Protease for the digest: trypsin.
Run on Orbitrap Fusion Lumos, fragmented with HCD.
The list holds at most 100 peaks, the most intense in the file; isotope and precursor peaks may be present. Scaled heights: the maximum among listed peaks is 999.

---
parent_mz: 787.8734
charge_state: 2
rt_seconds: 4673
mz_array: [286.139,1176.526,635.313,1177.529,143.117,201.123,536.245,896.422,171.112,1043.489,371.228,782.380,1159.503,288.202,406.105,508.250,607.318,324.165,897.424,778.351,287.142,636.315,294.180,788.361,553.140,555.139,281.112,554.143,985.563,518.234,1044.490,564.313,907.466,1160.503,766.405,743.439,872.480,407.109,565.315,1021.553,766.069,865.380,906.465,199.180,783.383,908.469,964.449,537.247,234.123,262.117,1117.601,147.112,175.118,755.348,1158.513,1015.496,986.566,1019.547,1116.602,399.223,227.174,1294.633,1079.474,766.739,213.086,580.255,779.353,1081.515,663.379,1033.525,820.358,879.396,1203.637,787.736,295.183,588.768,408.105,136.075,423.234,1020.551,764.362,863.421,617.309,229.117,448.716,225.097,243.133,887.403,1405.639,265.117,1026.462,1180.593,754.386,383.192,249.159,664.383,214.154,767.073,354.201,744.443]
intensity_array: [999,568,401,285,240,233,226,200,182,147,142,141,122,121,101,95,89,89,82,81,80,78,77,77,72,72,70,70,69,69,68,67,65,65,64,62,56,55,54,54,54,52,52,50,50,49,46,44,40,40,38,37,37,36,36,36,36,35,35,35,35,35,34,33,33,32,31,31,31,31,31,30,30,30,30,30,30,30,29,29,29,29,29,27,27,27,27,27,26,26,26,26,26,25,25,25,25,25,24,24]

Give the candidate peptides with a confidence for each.
1) GIDIPDVSHVFNFD (99%)

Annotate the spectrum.
143.117 a2, 171.112 b2, 281.112 y2, 286.139 b3, 287.142 b3+i, 324.165 int. VSH, 371.228 a4, 399.223 b4, 423.234 int. VSHV, 508.250 int. VFNF, 536.245 int. PDVSH, 537.247 int. PDVSH+i, 580.255 y10-17(2+), 588.768 y10(2+), 635.313 int. PDVSHV, 636.315 int. PDVSHV+i, 778.351 y6, 779.353 y6+i, 865.380 y7, 964.449 y8, 1033.525 b10, 1079.474 y9, 1158.513 y10-18, 1159.503 y10-17, 1160.503 y10-17+i, 1176.526 y10, 1177.529 y10+i, 1180.593 b11, 1294.633 b12